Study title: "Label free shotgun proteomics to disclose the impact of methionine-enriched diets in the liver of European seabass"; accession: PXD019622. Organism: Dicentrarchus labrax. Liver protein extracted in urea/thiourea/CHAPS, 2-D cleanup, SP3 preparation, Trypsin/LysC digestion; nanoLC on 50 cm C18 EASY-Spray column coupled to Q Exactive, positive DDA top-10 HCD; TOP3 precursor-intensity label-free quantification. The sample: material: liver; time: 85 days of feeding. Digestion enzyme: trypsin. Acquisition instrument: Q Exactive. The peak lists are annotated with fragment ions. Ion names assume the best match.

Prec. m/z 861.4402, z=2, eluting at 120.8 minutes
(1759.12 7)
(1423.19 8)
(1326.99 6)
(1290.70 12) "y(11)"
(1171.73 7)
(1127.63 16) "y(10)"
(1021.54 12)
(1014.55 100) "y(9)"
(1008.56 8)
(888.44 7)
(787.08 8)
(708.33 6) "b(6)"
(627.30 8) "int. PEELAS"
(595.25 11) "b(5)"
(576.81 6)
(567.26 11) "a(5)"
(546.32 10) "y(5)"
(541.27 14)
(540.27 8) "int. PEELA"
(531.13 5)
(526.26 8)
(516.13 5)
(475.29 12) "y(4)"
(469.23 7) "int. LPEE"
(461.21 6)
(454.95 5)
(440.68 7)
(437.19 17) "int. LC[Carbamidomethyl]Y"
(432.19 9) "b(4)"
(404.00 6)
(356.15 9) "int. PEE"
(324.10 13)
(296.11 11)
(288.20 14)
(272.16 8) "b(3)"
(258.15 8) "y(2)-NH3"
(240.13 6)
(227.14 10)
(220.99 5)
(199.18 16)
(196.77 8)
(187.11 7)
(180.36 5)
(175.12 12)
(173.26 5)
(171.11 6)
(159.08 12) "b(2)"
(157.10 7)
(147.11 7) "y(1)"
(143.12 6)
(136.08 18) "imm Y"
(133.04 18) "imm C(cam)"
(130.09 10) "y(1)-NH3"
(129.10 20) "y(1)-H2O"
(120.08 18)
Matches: {"TGLC[Carbamidomethyl]YLPEELASLQK": "99%"}
Molecular formula: C76H124N18O25S; Monoisotopic mass: 1720.8706 Da; Mass error: -2.7 ppm; Matched intensity: 55%; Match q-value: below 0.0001; Source protein: Protein flightless-1 homolog (flii, A0A8C4DQI9)